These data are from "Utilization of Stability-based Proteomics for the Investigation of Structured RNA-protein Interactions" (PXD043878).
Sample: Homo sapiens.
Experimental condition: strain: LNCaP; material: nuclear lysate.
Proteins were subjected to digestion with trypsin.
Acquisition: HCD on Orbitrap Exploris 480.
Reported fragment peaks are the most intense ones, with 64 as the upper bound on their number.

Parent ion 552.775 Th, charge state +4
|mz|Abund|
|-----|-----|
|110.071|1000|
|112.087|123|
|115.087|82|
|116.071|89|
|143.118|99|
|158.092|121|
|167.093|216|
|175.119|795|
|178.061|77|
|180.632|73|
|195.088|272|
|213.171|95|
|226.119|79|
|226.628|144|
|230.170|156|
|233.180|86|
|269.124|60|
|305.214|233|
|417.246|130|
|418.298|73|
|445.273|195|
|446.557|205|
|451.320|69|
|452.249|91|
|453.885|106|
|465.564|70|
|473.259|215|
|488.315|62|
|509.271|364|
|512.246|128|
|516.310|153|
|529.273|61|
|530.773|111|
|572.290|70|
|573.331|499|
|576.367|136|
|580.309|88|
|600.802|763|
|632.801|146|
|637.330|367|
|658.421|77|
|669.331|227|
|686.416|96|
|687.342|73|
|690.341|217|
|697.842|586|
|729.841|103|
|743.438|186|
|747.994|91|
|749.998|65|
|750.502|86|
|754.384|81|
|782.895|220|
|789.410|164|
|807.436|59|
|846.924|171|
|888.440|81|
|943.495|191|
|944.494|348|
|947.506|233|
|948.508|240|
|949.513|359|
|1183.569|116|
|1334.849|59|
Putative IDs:
* (+304.21)-M(+15.99)GAGLGHGM(+15.99)DRVGSEIER (confidence 0.99)
Molecular formula: C83[13C]7H151N27[15N]2O31S2; Calculated monoisotopic mass: 2207.0748 Da; Share of listed intensity explained: 59%; Bond coverage: 13 of 17; Taxon: Homo sapiens
Fragment matches: 175.119 -> y1, 417.246 -> y3, 690.341 -> y6, 789.410 -> y7, 473.259 -> y8²⁺, 530.773 -> y9²⁺, 632.801 -> y11²⁺, 729.841 -> y13²⁺, 452.249 -> b1, 509.271 -> b2, 580.309 -> b3, 637.330 -> b4, 807.436 -> b6, 944.494 -> b7, 158.092 -> y1-NH3, 600.802 -> y11-CH4SO²⁺, 697.842 -> y13-CH4SO²⁺, 445.273 -> b2-CH4SO, 516.310 -> b3-CH4SO, 573.331 -> b4-CH4SO, 686.416 -> b5-CH4SO, 743.438 -> b6-CH4SO, 110.071 -> imm H, 112.087 -> imm R-NH3, 305.214 -> tag ion